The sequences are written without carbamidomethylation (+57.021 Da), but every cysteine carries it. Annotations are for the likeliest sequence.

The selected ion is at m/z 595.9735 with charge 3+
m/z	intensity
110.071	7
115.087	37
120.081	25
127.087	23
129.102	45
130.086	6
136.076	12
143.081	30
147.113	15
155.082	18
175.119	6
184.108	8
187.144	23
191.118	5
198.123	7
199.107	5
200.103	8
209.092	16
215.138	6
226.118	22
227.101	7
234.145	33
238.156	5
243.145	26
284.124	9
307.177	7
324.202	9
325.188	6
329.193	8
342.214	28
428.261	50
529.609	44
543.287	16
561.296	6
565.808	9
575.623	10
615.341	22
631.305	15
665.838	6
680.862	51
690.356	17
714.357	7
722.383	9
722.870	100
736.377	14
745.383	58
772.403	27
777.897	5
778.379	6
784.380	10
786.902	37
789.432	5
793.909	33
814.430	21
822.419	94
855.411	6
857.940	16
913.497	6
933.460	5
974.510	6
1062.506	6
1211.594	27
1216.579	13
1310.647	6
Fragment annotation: {"y1": 175.119, "y3": 329.193, "y4": 428.261, "y5": 543.287, "y6": 690.356, "y7": 789.432, "y9": 974.510, "y10^2": 565.808, "y11^2": 615.341, "y12^2": 680.862, "y13^2": 745.383, "y14^2": 793.909, "y14^3": 529.609, "y15^2": 822.419, "y16^2": 857.940, "b2": 143.081, "b3": 200.103, "y7-NH3": 772.403, "y13-H2O^2": 736.377, "a2": 115.087, "int GP-CO": 127.087, "int GP": 155.082, "int PE-CO": 199.107, "int PE-H2O": 209.092, "int AGP": 226.118, "int PE": 227.101, "int GPE": 284.124, "Imm-F": 120.081}
Top candidate: AAGPEMVRGQVFDVGPR 0.99
Mods: none
Formula: C77H124N24O23S
Monoisotopic mass: 1784.8992 Da
Share of listed intensity explained: 55%
Backbone bonds with an ion: 14 of 16
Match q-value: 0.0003

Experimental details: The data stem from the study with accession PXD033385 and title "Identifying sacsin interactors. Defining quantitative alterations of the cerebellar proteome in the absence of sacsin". The study covers Homo sapiens and Mus musculus. The digestion used trypsin. Tandem mass spectra were obtained by HCD.